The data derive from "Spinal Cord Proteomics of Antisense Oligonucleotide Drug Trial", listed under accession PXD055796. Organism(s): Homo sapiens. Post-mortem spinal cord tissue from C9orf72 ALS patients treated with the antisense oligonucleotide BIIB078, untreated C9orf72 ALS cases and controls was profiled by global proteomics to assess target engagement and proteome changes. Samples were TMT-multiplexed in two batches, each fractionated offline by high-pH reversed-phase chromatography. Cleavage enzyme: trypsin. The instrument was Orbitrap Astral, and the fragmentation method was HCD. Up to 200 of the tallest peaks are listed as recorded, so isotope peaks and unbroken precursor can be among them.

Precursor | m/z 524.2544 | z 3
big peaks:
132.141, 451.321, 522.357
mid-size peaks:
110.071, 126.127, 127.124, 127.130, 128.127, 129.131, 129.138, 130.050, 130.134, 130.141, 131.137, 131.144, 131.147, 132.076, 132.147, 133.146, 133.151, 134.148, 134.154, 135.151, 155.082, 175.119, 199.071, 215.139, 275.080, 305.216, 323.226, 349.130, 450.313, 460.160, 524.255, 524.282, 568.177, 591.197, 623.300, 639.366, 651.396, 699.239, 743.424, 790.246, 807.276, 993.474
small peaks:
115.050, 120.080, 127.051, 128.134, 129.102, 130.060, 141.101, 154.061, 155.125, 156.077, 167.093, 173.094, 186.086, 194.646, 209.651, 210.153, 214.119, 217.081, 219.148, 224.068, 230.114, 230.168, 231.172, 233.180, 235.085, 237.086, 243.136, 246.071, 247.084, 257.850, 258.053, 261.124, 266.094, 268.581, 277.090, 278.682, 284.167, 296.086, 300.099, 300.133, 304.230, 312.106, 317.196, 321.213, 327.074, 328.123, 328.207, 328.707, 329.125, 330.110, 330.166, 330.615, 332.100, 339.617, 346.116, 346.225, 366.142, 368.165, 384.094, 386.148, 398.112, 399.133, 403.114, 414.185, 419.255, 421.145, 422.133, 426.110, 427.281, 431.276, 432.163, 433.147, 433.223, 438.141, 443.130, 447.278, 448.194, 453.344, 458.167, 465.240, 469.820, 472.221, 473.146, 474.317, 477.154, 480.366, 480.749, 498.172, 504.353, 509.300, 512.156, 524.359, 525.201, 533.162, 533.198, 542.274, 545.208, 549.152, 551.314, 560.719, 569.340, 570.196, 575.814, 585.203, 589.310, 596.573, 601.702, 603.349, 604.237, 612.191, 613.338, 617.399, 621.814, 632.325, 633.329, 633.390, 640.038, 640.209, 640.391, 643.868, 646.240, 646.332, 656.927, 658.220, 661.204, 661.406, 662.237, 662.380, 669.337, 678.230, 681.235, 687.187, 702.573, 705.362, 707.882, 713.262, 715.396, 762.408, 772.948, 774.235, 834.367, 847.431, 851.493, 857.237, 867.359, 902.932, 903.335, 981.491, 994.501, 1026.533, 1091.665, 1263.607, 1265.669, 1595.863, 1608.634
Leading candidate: NC(cam)GQMSEIEAK(tmtpro)
Match confidence: high, 99%
Modified residues: carbamidomethylation on C2 and a TMTpro tag on K11 | Monoisotopic mass: 1569.7452 Da | Error: -2.4 ppm | Explained intensity: 52% | Bonds covered: 9 of 10 | From protein: Talin-1 (TLN1, Q9Y490) | Precursor neutral mass: 1569.741 Da
What each peak is:
y(2): 522.357
y(1): 451.321
tag reporter: 132.141
b(4): 460.160
tag reporter: 135.151
y(3): 651.396
tag reporter: 128.127
tag reporter: 131.137
tag reporter: 133.151
tag reporter: 129.131
tag reporter: 134.154
tag reporter: 130.134
tag reporter: 134.148
tag reporter: 129.138
tag reporter: 127.130
tag reporter: 132.147
b(2): 275.080
tag reporter: 127.124
tag reporter: 130.141
tag reporter: 126.127
b(7): 807.276
tag reporter: 133.146
b(7)-NH3: 790.246
precursor+++: 524.255
tag reporter: 131.147
tag reporter: 131.144
b(5): 591.197
cleaved tag: 305.216
y(3)-H2O: 633.390
tag reporter: 128.134
b(3): 332.100
internal C(cam)GQ: 346.116
b(6)-NH3: 661.204
b(8)-NH3: 903.335
y(3)-H2O++: 317.196
b(4)-NH3: 443.130
internal SEI: 330.166
b(6): 678.230
internal C(cam)GQM: 477.154
a(2): 247.084
a(4): 432.163
b(2)-NH3: 258.053